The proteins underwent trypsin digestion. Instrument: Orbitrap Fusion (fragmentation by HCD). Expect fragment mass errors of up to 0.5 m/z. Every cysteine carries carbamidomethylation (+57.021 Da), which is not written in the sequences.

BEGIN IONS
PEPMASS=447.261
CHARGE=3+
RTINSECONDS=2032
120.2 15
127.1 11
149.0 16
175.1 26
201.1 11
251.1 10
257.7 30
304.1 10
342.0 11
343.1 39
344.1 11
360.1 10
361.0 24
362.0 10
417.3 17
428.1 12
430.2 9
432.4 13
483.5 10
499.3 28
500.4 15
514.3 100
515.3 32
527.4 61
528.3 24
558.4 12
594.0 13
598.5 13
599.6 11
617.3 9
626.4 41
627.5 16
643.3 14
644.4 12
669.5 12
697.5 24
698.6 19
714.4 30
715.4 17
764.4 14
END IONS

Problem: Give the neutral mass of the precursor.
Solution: Result 1338.761 Da; calc: (m/z − 1.00728) × 3.

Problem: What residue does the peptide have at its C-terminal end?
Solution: Arginine (R).

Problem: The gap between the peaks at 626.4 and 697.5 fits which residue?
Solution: With a residue mass of 71.0, alanine (A) matches the gap of 71.1.

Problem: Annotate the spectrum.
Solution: y1 +R = 175.1 | y2 +E = 304.1 | y3 +L = 417.3 | y4 +P = 514.3 | y4^2 = 257.7 | y5 +E = 643.3 | y6 +A = 714.4 | b5 = 527.4 | b6 +V = 626.4 | b7 +A = 697.5 | y4+i = 515.3 | b5+i = 528.3 | b6+i = 627.5 | y6+i = 715.4

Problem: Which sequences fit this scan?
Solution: {"RVATVVAEPLER": "firm, 99%"}

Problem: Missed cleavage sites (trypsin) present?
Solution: n = 1; after R1.

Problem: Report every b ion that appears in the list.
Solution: b5, b6 and b7.

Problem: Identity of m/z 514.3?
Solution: Ion: y4. m/z: 514.3. Corresponds to the last 4 residues (PLER), charge 1+.

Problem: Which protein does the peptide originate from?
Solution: DNA-directed RNA polymerase subunit alpha (rpoA, B7L0S5), residues 26 to 37.